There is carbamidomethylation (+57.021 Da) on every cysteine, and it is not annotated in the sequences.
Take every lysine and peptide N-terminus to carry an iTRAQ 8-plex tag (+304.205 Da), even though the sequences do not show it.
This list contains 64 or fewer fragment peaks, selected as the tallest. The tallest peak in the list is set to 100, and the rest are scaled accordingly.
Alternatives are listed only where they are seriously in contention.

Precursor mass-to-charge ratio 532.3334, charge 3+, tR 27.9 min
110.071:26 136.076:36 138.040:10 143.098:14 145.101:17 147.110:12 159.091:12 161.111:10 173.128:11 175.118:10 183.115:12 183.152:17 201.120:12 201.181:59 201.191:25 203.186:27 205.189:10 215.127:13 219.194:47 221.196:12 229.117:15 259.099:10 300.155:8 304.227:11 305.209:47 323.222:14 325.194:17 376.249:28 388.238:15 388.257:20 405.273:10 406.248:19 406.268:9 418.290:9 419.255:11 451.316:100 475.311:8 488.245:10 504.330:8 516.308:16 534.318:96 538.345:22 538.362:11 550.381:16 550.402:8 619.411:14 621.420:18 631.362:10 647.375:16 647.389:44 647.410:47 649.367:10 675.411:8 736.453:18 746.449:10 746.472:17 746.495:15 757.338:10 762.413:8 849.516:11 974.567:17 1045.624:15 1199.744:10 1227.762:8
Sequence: TQLVLDAVK
Est. probability: 65%
Alternative assignments: TQLVIDAVK, 15%; TQIVLDAVK, 15%
Leucine and isoleucine cannot be told apart here.
Neutral mass: 1593.978 Da
Ions assigned (top candidate): y_1+ 451.316, y_2+ 550.381, y_3+ 621.420, y_4+ 736.453, b_1+ 406.268, b_2+ 534.318, b_3+ 647.410, b_4+ 746.472, b_6+ 974.567, b_7+ 1045.624, b_2-H2O+ 516.308, a_3+ 619.411, internal LDA 300.155

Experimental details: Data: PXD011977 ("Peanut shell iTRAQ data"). Derived from Arachis hypogaea. Conditions of this sample: run type: fraction series; material: shell; extract: high-pH reversed-phase peptide fraction; itraq channels: mixed treatment conditions. The proteins had been digested by trypsin. Recorded on TripleTOF 5600.